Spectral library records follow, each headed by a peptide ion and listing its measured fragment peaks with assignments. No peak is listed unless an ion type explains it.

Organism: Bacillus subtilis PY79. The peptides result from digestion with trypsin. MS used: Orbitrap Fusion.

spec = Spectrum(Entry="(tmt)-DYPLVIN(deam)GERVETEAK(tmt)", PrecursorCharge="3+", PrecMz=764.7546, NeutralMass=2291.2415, mzs=[136.08,230.17,345.20,376.28,447.31,480.27,508.26,576.36,605.32,677.40,690.40,718.40,788.44,789.47,806.45,817.47,905.51,923.47,1045.58,1061.62,1247.68,1475.79,1785.00,1948.06,2292.25], intensities=[199,491,357,429,116,145,201,53,56,114,53,215,37,52,99,185,62,39,176,69,610,38,189,250,999], ion=["immonium Y","intact tag","b1","y1","y2","a2","b2","y3","b3","y4","a4","b4","y5-H2O","a5","y5","b5","y6","b14++","b7","y7","y9","y11","y14","y15","precursor"])
Estimated probability: 0.99

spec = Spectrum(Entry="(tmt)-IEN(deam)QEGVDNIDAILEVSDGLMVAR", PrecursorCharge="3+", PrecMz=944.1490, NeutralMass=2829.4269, mzs=[102.05,173.06,175.12,187.07,201.12,215.14,229.12,229.13,230.08,230.17,243.13,244.09,246.16,260.09,272.12,286.14,343.16,343.25,345.23,458.19,472.30,476.27,587.33,646.37,715.38,761.40,844.43,848.43,901.45,947.50,972.52,1000.52,1058.53,1076.54,1115.54,1189.63,1201.59,1211.58,1229.58,1302.71,1342.67,1457.69], intensities=[84,117,296,80,77,79,131,74,182,407,98,66,171,69,79,140,136,133,126,115,308,82,547,999,536,222,530,587,864,572,159,774,158,679,464,663,73,86,527,96,495,160], ion=["immonium E","DG internal","y1","EG internal","ID-CO internal","LE-CO internal","ID internal","y2-NH3","DN internal","intact tag","LE internal","N(deam)Q internal","y2","SDG internal","GVD internal","EGV internal","DNI internal","b1","y3","DNID internal","b2","y4","b3","y6","b4","y7","b5","y8","b6","y9","a7","b7","y20++","y10","b8","y11","a9","b9-H2O","b9","y12","b10","b11"])
Estimated probability: 0.99

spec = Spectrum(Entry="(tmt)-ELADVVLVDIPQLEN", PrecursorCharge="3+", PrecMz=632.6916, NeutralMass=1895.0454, mzs=[133.06,183.15,185.17,198.12,201.12,211.14,213.16,215.14,226.12,229.12,230.17,243.13,244.09,328.19,339.20,359.21,375.19,399.23,468.25,472.30,543.33,583.27,600.30,658.36,729.43,757.43,856.50,969.58,1183.68], intensities=[167,40,37,52,33,46,34,82,346,34,233,90,80,56,166,55,31,32,112,61,84,31,111,999,65,908,773,198,248], ion=["y1","IP-CO internal","VL-CO internal","PQ-CO internal","DI-CO internal","IP internal","VL internal","LE-CO internal","PQ internal","DI internal","intact tag","LE internal","y2-H2O","LVD internal","IPQ internal","b1","y3","LADV internal","PQLE internal","b2","b3","y5-NH3","y5","b4","a5","b5","b6","b7","b9"])
Estimated probability: 0.99